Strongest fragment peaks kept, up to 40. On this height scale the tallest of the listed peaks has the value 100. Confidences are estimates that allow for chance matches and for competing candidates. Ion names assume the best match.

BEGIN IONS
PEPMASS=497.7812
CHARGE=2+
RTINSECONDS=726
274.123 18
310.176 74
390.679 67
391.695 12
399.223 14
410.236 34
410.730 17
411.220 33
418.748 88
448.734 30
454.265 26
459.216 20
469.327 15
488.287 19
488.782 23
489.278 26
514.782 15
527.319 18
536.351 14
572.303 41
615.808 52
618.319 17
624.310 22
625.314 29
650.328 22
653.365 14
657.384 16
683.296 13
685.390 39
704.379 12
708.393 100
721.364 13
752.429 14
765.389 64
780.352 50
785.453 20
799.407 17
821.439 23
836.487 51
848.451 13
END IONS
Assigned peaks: y2+ +YK = 310.18 | y6+ = 708.39 | y7+ +K = 836.49 | y7++ = 418.75 | y8++ +A = 454.27 | b5+ = 459.22 | b6+ +I = 572.30 | b7+ +I = 685.39 | b8+ +Y = 848.45 | y7-NH3++ = 410.24 | GDII internal = 399.22
Best candidate: SAKGDIIYK
Reliability: very high
Modified residues: none
Theoretical neutral mass: 993.5495 Da
Mass error: -1.7 ppm
Matched intensity: 41%
Bond coverage: 7 of 8
Measured neutral mass: 993.548 Da
Stretches of unproven order: G4-D5

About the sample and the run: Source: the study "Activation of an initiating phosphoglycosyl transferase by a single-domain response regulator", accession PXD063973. The sample was obtained from Myxococcus xanthus DK 1622. The sample: strain: DK1622 background; material: cells. Proteins were digested with trypsin. Which instrument and fragmentation? Orbitrap Exploris 480 and HCD.